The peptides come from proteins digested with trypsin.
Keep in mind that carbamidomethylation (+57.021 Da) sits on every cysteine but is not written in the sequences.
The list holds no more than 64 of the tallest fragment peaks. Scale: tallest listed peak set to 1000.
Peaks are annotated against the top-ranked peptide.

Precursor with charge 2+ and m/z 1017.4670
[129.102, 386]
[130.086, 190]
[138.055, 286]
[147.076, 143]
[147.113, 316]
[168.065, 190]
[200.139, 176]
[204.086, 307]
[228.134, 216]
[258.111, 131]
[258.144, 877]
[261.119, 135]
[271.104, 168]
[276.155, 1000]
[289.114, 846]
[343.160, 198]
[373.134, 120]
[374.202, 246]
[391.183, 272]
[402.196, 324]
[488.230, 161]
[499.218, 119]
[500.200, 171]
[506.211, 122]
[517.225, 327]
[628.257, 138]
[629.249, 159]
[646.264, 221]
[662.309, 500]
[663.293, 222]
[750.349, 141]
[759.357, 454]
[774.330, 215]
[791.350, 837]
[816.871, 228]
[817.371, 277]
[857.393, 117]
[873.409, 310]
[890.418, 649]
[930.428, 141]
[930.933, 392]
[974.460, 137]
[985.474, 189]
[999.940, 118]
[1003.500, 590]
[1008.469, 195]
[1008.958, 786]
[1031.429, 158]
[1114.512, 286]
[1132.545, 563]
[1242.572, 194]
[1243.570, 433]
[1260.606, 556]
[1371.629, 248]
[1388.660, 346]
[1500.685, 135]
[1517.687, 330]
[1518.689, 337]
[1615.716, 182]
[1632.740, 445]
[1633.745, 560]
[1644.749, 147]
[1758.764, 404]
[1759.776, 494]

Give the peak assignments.
276.155 (y2), 258.144 (y2-18), 289.114 (b3), 791.350 (y6), 1008.958 (precursor-17(2+)), 890.418 (y7), 1003.500 (y8), 1132.545 (y9), 1633.745 (y13 M+1), 1260.606 (y10), 662.309 (y5), 1759.776 (b15 M+1), 759.357 (y12(2+)), 1632.740 (y13), 1243.570 (b11), 1758.764 (b15), 129.102 (y1-18), 1388.660 (y11), 1518.689 (y12 M+1), 1517.687 (y12), 517.225 (b5), 402.196 (b4), 147.113 (y1), 873.409 (y14(2+)), 817.371 (y13(2+) M+1), 391.183 (y3), 1371.629 (y11-17), 374.202 (a4), 816.871 (y13(2+)), 646.264 (b6), 228.134 (int. NL), 774.330 (b7), 343.160 (int. NLD), 1008.469 (precursor-18(2+)), 130.086 (y1-17), 1615.716 (y13-17), 200.139 (int. NL-28), 500.200 (b5-17), 271.104 (b3-18), 629.249 (b6-17), 1031.429 (b9), 147.076 (a2), 930.428 (y15(2+)), 750.349 (y12-18(2+)), 628.257 (b6-18), 1500.685 (y12-17), 261.119 (a3), 506.211 (y4), 373.134 (int. DEQ), 499.218 (b5-18)

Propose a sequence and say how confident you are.
SSNLDEQQELVERDDEK, 0.99

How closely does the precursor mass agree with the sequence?
Error +0.5 ppm vs. calculated m/z 1017.4665.